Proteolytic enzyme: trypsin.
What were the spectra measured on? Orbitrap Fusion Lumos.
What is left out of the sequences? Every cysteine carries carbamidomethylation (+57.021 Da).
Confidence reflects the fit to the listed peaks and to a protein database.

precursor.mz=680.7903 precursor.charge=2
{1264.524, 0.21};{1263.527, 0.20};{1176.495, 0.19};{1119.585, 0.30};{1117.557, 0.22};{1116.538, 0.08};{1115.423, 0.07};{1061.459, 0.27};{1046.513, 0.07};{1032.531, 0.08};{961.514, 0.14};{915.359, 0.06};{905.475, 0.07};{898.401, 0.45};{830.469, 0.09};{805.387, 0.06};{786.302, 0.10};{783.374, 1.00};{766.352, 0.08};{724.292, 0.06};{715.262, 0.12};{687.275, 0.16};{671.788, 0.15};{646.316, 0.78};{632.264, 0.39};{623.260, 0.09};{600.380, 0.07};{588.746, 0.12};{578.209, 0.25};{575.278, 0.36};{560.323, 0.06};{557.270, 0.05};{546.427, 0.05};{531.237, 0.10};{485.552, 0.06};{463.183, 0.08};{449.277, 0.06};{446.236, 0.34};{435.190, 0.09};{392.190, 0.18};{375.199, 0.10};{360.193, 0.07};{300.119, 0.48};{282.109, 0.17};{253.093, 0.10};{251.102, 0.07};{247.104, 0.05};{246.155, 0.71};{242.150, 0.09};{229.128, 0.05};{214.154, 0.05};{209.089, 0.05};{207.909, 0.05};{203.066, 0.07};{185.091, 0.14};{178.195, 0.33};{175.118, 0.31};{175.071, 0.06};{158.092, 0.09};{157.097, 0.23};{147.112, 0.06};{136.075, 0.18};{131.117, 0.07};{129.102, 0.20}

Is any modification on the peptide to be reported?
No reportable modification.

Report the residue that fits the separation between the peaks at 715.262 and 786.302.
Measured gap 71.040 versus residue mass 71.037: a match to alanine (A).

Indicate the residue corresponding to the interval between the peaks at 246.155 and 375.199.
The step is 129.044; glutamate (E) has residue mass 129.043 and matches it.

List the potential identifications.
PSDYDHAEAEAR
Chance of being right: 99%

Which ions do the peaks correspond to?
Imm-Y = 136.075, a2 = 157.097, y1-NH3 = 158.092, internal-SD-CO = 175.071, y1 = 175.118, b2 = 185.091, internal-SD = 203.066, y2-NH3 = 229.128, y2 = 246.155, internal-DH = 253.093, b3-H2O = 282.109, b3 = 300.119, y3 = 375.199, y7^2+ = 392.190, a4 = 435.190, y4 = 446.236, b4 = 463.183, y9^2+ = 531.237, y5-H2O = 557.270, y5 = 575.278, b5 = 578.209, y10^2+ = 588.746, y11-H2O^2+ = 623.260, y11^2+ = 632.264, y6 = 646.316, prec-H2O^2+ = 671.788, a6 = 687.275, b6 = 715.262, y7-NH3 = 766.352, y7 = 783.374, b7 = 786.302, y8 = 898.401, y9 = 1061.459, b10 = 1115.423, y10 = 1176.495, y11 = 1263.527, y11 isotope = 1264.524

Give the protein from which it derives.
Calumenin (CALU, O43852), residues 260 to 271.

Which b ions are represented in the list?
b2, b3, b4, b5, b6, b7 and b10.